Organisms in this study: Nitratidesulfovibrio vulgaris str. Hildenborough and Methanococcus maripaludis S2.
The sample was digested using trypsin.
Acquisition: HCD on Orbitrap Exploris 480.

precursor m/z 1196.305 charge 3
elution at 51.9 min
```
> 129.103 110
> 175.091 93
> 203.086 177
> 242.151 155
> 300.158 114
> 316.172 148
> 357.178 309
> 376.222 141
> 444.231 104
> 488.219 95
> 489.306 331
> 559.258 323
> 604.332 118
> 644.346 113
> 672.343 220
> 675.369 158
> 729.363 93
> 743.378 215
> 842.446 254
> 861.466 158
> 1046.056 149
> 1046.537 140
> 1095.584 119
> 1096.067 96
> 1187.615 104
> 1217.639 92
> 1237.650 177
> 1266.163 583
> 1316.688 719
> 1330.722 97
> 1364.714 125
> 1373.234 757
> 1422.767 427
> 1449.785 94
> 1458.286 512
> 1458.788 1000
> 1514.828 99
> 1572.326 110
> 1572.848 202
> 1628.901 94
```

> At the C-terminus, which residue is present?
K, that is, lysine.

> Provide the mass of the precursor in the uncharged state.
From (m/z − 1.00728) × 3 we get 3585.893 Da.

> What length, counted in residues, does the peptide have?
Residue count: 35.

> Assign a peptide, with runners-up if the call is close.
AMLQDIAVLTGGQVVSEDMGIKLENISVADLGTAK
Posterior probability: 0.99

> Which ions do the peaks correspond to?
376.222 (y4), 489.306 (y5), 604.332 (y6), 675.369 (y7), 861.466 (y9), 1217.639 (y12), 1330.722 (y13), 1046.056 (y20(2+)), 1095.584 (y21(2+)), 1237.650 (y24(2+)), 1266.163 (y25(2+)), 1316.688 (y26(2+)), 1373.234 (y27(2+)), 1422.767 (y28(2+)), 1458.286 (y29(2+)), 1514.828 (y30(2+)), 1572.326 (y31(2+)), 203.086 (b2), 316.172 (b3), 444.231 (b4), 559.258 (b5), 672.343 (b6), 743.378 (b7), 842.446 (b8), 129.103 (y1-H2O), 1364.714 (y27-NH3(2+)), 1449.785 (y29-NH3(2+)), 175.091 (a2), 644.346 (a6), 242.151 (internal-LQ), 300.158 (internal-DIA), 357.178 (internal-LQD), 488.219 (internal-MLQD), 1458.788 (y29(2+) isotope)

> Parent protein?
Chaperonin GroEL (groEL, Q72AL6, Nitratidesulfovibrio vulgaris), residues 287 to 321.

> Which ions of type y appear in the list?
y4, y5, y6, y7, y9, y12, y13, y20, y21, y24, y25, y26, y27, y28, y29, y30 and y31.